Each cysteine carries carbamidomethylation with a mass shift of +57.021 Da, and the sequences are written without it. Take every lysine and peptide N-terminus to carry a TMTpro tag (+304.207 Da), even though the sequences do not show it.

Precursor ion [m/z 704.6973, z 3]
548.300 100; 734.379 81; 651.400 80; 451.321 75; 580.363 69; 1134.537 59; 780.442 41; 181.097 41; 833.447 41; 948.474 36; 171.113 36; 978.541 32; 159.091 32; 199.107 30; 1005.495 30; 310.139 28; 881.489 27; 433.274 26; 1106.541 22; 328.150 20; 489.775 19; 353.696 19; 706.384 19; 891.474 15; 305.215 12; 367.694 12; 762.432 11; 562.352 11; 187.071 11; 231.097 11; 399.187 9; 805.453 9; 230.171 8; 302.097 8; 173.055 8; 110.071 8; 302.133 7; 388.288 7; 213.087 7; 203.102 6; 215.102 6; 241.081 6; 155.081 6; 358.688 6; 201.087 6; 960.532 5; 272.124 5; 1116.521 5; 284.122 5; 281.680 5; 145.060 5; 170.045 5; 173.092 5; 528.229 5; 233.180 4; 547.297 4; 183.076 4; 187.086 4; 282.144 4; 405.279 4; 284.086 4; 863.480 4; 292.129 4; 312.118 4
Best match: QDWVDGEPTEAEK (confident, 99%)
Chemical formula: C80[13C]14H144N18[15N]4O32
Mass error: +1.5 ppm
Share of listed intensity explained: 91%
Organism: Homo sapiens
Order taken from the database: none
Peak labels: internal-DG-CO 145.06, immonium W 159.09, internal-PT-CO 171.11, internal-DG 173.06, internal-EA-CO 173.09, internal-PT-H2O 181.10, internal-EA-H2O 183.08, internal-GE 187.07, internal-PT 199.11, internal-EA 201.09, internal-TE-CO 203.10, internal-TE-H2O 213.09, internal-VD 215.10, internal-TE 231.10, internal-VDG 272.12, y2-H2O++ 281.68, internal-DGE-H2O 284.09, internal-GEP 284.12, internal-DGE 302.10, internal-TEA 302.13, tag ion 305.22, internal-EPT-H2O 310.14, internal-EPT 328.15, internal-PTEA 399.19, a1 405.28, b1 433.27, y1 451.32, y6++ 489.78, internal-PTEAE 528.23, b2 548.30, y2-H2O 562.35, y2 580.36, y3 651.40, a3 706.38, b3 734.38, y4-H2O 762.43, y4 780.44, a4 805.45, b4 833.45, y5-H2O 863.48, y5 881.49, b5 948.47, y6-H2O 960.53, y6 978.54, b6 1005.50, a7 1106.54, b7-H2O 1116.52, b7 1134.54

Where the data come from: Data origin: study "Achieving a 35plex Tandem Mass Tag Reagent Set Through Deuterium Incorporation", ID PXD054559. The sample was sourced from Homo sapiens. Sample conditions: material: cells. The digestion used trypsin. The experiment used HCD for fragmentation.